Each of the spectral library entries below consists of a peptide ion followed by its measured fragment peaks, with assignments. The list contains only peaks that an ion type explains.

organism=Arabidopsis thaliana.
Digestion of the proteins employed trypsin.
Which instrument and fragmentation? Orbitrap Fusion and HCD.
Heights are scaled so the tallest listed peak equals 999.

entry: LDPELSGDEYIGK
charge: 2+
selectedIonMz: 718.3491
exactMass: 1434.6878
peaks:
  129.102: 203  # y1-H2O
  136.076: 121  # imm(Y)
  147.112: 90  # y1
  199.108: 526  # PE-CO internal
  201.123: 243  # a2
  204.134: 357  # y2
  227.103: 944  # PE internal
  229.118: 153  # b2
  317.218: 181  # y3
  340.188: 306  # PEL internal
  342.129: 130  # DPE internal
  455.212: 90  # b4
  480.281: 147  # y4
  595.292: 190  # y11-H2O^2+
  599.265: 85  # PELSGD internal
  604.298: 999  # y11^2+
  609.317: 105  # y5
  724.347: 83  # y6
  781.371: 326  # y7
  868.406: 985  # y8
  981.491: 894  # y9
  1110.530: 317  # y10
  1207.590: 225  # y11
Estimated confidence: very high, 99%

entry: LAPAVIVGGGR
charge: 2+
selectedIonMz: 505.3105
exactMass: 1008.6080
peaks:
  86.096: 339  # imm(L/I)
  141.102: 326  # AP-CO internal
  157.133: 198  # a2
  169.097: 792  # AP internal
  175.119: 151  # y1
  185.128: 111  # b2
  185.164: 43  # VI-CO internal
  213.160: 49  # VI internal
  268.166: 665  # PAV internal
  282.182: 46  # b3
  289.162: 44  # y3
  329.156: 42  # y4-NH3
  346.183: 515  # y4
  381.250: 258  # PAVI internal
  413.251: 734  # y9^2+
  445.251: 827  # y5
  452.290: 45  # b5
  480.317: 82  # PAVIV internal
  558.335: 999  # y6
  657.403: 819  # y7
  728.439: 492  # y8
  825.492: 445  # y9
Estimated confidence: very high, 99%

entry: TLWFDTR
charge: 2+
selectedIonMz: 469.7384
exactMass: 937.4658
peaks:
  86.096: 189  # imm(L/I)
  120.080: 140  # imm(F)
  159.091: 335  # imm(W)
  175.119: 55  # y1
  187.144: 999  # a2
  215.139: 92  # b2
  259.141: 55  # y2-NH3
  276.167: 722  # y2
  354.163: 56  # y5-NH3^2+
  391.194: 76  # y3
  538.263: 202  # y4
  724.340: 634  # y5
Estimated confidence: very high, 99%

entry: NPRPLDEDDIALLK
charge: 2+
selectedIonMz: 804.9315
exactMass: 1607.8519
peaks:
  129.102: 188  # y1-H2O
  130.085: 117  # y1-NH3
  147.112: 299  # y1
  242.185: 58  # y2-H2O
  260.196: 377  # y2
  298.211: 33  # IAL internal
  368.204: 95  # b3
  373.280: 150  # y3
  444.316: 96  # y4
  526.734: 431  # b9^2+
  557.401: 141  # y5
  583.276: 275  # b10^2+
  618.794: 408  # b11^2+
  675.338: 86  # b12^2+
  685.264: 34  # PLDEDD internal
  693.366: 203  # b6
  699.386: 63  # y12^2+
  795.926: 44  # parent-H2O^2+
  796.418: 226  # parent-NH3^2+
  916.498: 74  # y8
  937.430: 132  # b8
  1034.456: 36  # b9-H2O
  1035.436: 61  # b9-NH3
  1052.459: 999  # b9
  1165.537: 177  # b10
  1208.586: 95  # a11
  1219.562: 58  # b11-NH3
  1236.578: 703  # b11
  1241.661: 87  # y11
  1321.669: 191  # a12
  1349.661: 478  # b12
  1462.743: 163  # b13
Estimated confidence: very high, 99%